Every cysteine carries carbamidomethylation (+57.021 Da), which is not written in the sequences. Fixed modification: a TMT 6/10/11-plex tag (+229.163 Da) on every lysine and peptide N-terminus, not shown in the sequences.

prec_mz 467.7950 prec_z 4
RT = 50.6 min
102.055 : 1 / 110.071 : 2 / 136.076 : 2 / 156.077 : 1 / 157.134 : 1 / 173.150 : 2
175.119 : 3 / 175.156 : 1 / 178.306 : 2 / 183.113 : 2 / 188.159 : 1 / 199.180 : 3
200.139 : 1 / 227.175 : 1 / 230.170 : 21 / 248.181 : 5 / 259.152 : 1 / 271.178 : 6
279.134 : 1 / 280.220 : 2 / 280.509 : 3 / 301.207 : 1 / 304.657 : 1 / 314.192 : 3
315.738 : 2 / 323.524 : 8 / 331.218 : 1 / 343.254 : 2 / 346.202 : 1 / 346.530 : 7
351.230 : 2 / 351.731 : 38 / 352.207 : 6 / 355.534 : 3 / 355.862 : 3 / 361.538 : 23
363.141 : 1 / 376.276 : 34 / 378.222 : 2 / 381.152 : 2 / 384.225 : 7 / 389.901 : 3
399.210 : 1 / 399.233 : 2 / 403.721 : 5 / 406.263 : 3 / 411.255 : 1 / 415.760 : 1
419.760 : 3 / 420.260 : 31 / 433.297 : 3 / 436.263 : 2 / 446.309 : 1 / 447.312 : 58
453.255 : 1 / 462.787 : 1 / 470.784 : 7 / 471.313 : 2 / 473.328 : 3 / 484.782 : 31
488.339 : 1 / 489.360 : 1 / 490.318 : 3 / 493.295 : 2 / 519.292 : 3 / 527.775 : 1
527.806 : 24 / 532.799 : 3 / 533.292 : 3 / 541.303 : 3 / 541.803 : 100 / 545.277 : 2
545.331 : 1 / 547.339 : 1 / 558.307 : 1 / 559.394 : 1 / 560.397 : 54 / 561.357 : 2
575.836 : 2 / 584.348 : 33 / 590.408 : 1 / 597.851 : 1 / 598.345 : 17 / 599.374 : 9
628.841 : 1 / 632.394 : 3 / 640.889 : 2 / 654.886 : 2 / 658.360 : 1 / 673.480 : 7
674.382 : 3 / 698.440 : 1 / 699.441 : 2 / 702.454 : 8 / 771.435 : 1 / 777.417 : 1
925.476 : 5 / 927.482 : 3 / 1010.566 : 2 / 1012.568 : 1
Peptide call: KDHENIIIAK
ID confidence: 99%
Modified residues: only the fixed ones
Precursor error: +0.5 ppm
Intensity explained: 66%
Backbone bonds with an ion: 8 of 9
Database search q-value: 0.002
Organism: Mus musculus
Observed mass: 1867.151 Da
Order taken from the database: K1-D2
Explained peaks: 376.28 [y1], 447.31 [y2], 560.40 [y3], 673.48 [y4], 702.45 [b2], 351.73 [b2++], 420.26 [b3++], 280.51 [b3+++], 484.78 [b4++], 323.52 [b4+++], 541.80 [b5++], 361.54 [b5+++], 598.35 [b6++], 399.23 [b6+++], 654.89 [b7++], 411.26 [b3-H2O++], 532.80 [b5-H2O++], 533.29 [b5-NH3++], 199.18 [internal II-CO], 227.18 [internal II], 363.14 [internal HEN-H2O], 381.15 [internal HEN], 102.06 [immonium E], 110.07 [immonium H], 230.17 [whole tag]

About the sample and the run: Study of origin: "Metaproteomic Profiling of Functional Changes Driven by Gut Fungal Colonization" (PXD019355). The sample comes from Mus musculus. The sample: material: jejunal tissue. Proteolysis: trypsin. MS/MS on Orbitrap Fusion Lumos, fragmentation by HCD.